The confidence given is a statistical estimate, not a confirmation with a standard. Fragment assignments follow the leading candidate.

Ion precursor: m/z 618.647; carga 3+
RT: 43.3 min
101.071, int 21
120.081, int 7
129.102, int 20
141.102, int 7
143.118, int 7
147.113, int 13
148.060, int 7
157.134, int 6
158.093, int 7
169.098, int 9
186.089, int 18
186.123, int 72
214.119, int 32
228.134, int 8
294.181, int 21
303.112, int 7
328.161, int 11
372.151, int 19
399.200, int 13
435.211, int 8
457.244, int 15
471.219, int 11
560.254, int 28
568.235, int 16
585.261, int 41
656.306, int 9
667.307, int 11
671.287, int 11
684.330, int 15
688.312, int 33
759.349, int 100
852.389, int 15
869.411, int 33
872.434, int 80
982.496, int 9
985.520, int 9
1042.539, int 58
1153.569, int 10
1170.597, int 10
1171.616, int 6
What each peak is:
147.113: y1 +K
294.181: y2 +F
457.244: y3 +Y
560.254: y4 +C
688.312: y5 +Q
759.349: y6 +A
872.434: y7 +L
985.520: y8 +L
1042.539: y9 +G
1170.597: y10 +Q
214.119: b2 +NV
328.161: b3 +N
399.200: b4 +A
585.261: b6 +GE
684.330: b7 +V
869.411: b9 +QG
982.496: b10 +L
129.102: y1-H2O
671.287: y5-NH3
1153.569: y10-NH3
568.235: b6-NH3
667.307: b7-NH3
852.389: b9-NH3
186.123: a2
158.093: internal NA-CO
186.089: internal NA
228.134: internal VQ
303.112: internal AQC
372.151: internal NAGE
101.071: Imm-Q
120.081: Imm-F
Suggested sequence: NVNAGEVQGLLAQCYFK
Certainty: 99%
Modified residues: none
Calculated mass: 1852.9142 Da
Backbone bonds with an ion: 14 of 16
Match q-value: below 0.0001
Organism: Akkermansia muciniphila
Measured neutral mass: 1852.919 Da
Order taken from the database: N1-V2, G5-E6

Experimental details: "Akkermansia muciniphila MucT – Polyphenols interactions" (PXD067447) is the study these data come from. The origin of the sample is Akkermansia muciniphila ATCC BAA-835. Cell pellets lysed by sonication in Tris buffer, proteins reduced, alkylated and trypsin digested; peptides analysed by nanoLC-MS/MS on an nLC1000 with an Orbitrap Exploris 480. Digestion was done with trypsin. Precursors were fragmented using HCD; instrument: Orbitrap Exploris 480.